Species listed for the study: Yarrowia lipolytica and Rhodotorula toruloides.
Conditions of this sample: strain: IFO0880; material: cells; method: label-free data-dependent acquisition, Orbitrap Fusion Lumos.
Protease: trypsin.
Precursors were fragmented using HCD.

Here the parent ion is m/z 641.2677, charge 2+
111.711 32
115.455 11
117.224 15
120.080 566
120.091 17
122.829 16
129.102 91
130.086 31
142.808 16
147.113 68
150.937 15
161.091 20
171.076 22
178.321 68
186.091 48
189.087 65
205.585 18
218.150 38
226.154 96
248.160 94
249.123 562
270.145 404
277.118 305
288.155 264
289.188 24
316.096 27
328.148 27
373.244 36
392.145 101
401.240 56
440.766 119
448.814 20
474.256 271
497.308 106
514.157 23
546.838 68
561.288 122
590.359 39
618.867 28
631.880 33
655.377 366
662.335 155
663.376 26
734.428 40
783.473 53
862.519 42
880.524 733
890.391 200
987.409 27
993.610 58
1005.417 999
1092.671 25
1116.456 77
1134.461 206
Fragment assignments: 147.11 is y1 | 248.16 is y2 | 474.26 is y4 | 561.29 is y5 | 662.34 is y6 | 890.39 is y7 | 1005.42 is y8 | 1134.46 is y9 | 277.12 is b2 | 392.15 is b3 | 129.10 is y1-H2O | 130.09 is y1-NH3 | 987.41 is y8-H2O | 1116.46 is y9-H2O | 249.12 is a2 | 161.09 is TS-CO internal | 171.08 is TS-H2O internal | 189.09 is TS internal | 328.15 is PET internal | 120.08 is imm. F
Putative peptide: FEDC[Nethylmaleimide]TSPETK - 0.99
Mods: N-ethylmaleimide on C4
Molecular formula: C54H80N12O22S
Calculated monoisotopic mass: 1280.5231 Da
Precursor error: -1.7 ppm
Share of listed intensity explained: 57%
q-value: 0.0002